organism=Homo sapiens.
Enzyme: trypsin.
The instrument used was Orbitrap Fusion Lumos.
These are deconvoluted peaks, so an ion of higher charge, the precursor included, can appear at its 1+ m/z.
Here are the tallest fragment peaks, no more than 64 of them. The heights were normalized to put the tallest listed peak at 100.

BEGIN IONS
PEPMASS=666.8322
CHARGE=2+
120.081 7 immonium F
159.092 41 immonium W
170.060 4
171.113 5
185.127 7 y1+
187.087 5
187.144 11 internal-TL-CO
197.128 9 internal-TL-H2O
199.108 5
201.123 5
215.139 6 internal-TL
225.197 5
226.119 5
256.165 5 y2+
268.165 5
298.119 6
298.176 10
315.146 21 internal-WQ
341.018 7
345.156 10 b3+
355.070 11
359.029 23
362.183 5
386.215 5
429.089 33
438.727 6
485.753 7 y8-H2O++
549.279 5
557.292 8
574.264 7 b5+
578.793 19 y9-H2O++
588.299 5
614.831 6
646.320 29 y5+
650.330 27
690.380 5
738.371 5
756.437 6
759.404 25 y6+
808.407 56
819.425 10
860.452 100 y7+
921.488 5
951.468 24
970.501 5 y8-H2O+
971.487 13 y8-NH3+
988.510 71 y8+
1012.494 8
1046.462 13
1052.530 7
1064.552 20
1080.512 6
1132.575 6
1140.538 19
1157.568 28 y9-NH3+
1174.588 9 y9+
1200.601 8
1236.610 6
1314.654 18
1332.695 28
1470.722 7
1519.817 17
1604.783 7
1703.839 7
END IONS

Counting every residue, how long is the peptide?
The peptide is 11 residues long.

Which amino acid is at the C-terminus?
Arginine, symbol R.

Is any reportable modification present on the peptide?
Yes, it has a heavy SILAC label on R11.

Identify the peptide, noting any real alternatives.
{"SAWQTLNEFAR[Label:13C(6)15N(4)]": 0.99}

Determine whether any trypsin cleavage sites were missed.
None present.

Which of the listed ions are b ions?
b3 and b5.